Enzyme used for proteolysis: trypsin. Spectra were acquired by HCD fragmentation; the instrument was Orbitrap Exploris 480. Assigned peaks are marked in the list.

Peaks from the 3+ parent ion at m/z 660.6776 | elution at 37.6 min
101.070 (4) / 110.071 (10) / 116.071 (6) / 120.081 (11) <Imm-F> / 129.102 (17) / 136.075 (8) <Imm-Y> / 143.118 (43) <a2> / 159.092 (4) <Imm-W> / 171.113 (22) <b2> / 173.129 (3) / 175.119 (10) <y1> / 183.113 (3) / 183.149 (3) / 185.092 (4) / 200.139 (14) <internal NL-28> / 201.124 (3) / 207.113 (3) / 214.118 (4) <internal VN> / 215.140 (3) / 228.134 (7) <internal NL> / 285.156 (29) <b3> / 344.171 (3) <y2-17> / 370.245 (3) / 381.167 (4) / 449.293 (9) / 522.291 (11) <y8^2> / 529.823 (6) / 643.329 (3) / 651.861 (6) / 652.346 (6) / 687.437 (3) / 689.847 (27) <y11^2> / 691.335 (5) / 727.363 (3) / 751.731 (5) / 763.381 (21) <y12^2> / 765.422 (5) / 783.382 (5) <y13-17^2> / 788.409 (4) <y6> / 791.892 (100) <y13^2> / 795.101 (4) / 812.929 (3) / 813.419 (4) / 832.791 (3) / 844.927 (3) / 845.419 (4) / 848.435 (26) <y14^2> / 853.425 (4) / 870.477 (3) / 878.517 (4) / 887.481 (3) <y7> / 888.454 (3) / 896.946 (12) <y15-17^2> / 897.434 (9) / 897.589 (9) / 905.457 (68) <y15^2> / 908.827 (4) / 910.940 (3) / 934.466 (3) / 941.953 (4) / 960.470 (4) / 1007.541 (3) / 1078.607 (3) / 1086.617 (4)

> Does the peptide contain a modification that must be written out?
No reportable modification.

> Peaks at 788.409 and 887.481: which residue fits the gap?
The two peaks differ by 99.072; this matches valine (V), residue mass 99.068.

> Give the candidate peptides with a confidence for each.
AVNLGFGYDRVENALWR
Posterior probability: 99%

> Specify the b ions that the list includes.
b2 and b3.

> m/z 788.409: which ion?
What appears at m/z 788.409 is y6, namely the last 6 residues (ENALWR), charge 1+.

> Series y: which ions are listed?
y1, y6, y7, y8, y11, y12, y13, y14 and y15.